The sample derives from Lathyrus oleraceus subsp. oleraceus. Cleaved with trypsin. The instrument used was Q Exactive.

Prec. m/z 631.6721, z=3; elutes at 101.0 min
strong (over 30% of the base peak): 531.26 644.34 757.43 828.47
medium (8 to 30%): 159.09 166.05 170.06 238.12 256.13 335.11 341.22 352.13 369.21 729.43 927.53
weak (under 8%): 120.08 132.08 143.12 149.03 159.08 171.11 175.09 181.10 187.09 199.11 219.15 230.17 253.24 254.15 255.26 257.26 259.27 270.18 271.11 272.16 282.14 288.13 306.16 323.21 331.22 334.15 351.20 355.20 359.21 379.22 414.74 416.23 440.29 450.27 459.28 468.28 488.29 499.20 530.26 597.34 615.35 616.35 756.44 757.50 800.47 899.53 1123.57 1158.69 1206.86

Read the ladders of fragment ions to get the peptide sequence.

The 3+ precursor at m/z 631.6721 corresponds to a neutral mass of 1891.994 Da.

Beginning at water plus a proton (19.018), read the y ions from the C-terminus:
y1 166.05: +147.03 = M(+15.99)
y2 352.13: +186.08 = W
y3 499.20: +147.07 = F
MH+ minus the last y ion: 1393.80 = a gap of unknown composition

b ladder from the N-terminus, baseline proton = 1.007:
b1 359.21: +358.20 = E with the terminal +229.16
b2 416.23: +57.02 = G
b3 531.26: +115.03 = D
b4 644.34: +113.08 = L/I
b5 757.43: +113.09 = L/I
b6 828.47: +71.04 = A
b7 927.53: +99.06 = V

Given the precursor mass, the b ion at 927.53 and the y ion at 499.20 break bonds that are 467.28 apart: a gap of unknown composition

Together the steps give [TMT6plex]-EGDLLAV[467.28]FWM[Oxidation], with each open stretch written as its mass. Mass does not tell L from I, so L stands for either.

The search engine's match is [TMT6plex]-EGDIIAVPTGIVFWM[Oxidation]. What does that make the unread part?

The gap of 467.28 is PTGIV, calculated 467.274.
Total: 1891.996 Da calculated, 1891.994 Da from the precursor.

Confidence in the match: 0.95
Peak annotations: 120.08 = immonium F, 143.12 = internal AV-CO, 159.08 = internal TG, 159.09 = immonium W, 166.05 = y1, 171.11 = internal AV, 181.10 = internal PT-H2O, 199.11 = internal PT, 230.17 = intact tag, 238.12 = internal PTG-H2O, 254.15 = internal TGI-H2O, 256.13 = internal PTG, 270.18 = internal GIV, 272.16 = internal TGI, 288.13 = y2-CH4SO, 306.16 = internal FW-CO, 331.22 = a1, 334.15 = internal FW, 352.13 = y2, 355.20 = internal VPTG, 359.21 = b1, 369.21 = internal AVPT, 416.23 = b2, 468.28 = internal PTGIV, 499.20 = y3, 531.26 = b3, 615.35 = internal PTGIVF, 616.35 = a4, 644.34 = b4, 729.43 = a5, 757.43 = b5, 800.47 = a6, 828.47 = b6, 899.53 = a7, 927.53 = b7